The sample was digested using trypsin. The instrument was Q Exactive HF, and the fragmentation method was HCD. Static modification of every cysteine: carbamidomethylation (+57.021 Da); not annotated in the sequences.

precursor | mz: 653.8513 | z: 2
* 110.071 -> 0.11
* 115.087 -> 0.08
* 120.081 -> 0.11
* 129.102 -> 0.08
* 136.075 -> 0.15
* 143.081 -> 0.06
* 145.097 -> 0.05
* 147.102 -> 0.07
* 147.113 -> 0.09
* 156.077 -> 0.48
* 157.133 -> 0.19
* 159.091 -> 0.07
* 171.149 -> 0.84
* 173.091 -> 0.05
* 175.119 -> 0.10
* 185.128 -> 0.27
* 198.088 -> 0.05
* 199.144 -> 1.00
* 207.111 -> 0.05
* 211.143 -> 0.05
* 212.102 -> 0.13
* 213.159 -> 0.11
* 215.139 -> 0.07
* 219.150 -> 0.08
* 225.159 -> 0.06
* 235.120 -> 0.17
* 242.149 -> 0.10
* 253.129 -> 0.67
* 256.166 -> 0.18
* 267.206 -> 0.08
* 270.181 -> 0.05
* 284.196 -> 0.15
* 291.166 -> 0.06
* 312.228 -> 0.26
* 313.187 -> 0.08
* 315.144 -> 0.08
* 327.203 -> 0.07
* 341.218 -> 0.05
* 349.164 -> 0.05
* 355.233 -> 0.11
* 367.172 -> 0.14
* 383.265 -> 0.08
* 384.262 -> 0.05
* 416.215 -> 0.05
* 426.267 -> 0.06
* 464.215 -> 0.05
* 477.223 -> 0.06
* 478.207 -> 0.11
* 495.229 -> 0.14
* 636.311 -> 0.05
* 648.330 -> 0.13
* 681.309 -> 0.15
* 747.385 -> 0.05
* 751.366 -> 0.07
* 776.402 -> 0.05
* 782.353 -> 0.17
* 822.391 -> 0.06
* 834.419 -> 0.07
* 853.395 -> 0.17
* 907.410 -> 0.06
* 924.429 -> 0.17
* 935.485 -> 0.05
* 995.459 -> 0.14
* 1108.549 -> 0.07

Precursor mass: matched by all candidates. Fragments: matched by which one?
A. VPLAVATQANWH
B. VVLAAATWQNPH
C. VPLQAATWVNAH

B
b and y ion matches: 1 for A, 13 for B and 1 for C.

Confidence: firm
Marked peaks:
| m/z | ion |
|---|---|
| 110.071 | H immonium |
| 115.087 | int AA-CO |
| 143.081 | int AA |
| 145.097 | int AT-CO |
| 156.077 | y1 |
| 157.133 | int LA-CO |
| 159.091 | W immonium |
| 171.149 | a2 |
| 173.091 | int AT |
| 185.128 | int LA |
| 199.144 | b2 |
| 212.102 | int NP |
| 213.159 | int VL |
| 235.120 | y2-H2O |
| 253.129 | y2 |
| 256.166 | int LAA |
| 284.196 | int VLA |
| 312.228 | b3 |
| 315.144 | int WQ |
| 327.203 | int LAAA |
| 349.164 | y3-H2O |
| 355.233 | int VLAA |
| 367.172 | y3 |
| 383.265 | b4 |
| 477.223 | y4-H2O |
| 478.207 | y4-NH3 |
| 495.229 | y4 |
| 681.309 | y5 |
| 782.353 | y6 |
| 853.395 | y7 |
| 907.410 | y8-NH3 |
| 924.429 | y8 |
| 995.459 | y9 |
| 1108.549 | y10 |